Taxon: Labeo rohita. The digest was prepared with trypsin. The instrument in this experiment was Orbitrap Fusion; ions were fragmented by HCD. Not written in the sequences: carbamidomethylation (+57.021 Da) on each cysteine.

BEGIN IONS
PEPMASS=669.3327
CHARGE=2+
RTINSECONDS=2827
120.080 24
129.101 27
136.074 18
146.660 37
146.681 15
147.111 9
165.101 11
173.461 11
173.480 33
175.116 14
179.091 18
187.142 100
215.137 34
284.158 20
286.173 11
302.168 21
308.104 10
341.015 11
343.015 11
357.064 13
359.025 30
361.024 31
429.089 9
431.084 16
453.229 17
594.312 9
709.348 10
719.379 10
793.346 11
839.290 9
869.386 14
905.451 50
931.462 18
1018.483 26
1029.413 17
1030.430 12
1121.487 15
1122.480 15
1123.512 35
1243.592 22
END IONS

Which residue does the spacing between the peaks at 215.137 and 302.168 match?
The residue matching the gap of 87.031 is serine (S), residue mass 87.032.

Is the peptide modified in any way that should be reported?
No modification to report.

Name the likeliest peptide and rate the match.
TISMPVDSATTSK 99%

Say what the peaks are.
ion	m/z
y1-H2O	129.101
y1	147.111
a2	187.142
b2	215.137
b3-H2O	284.158
b3	302.168
y9^2	453.229
y6	594.312
y9	905.451
y10-H2O	1018.483
y11	1123.512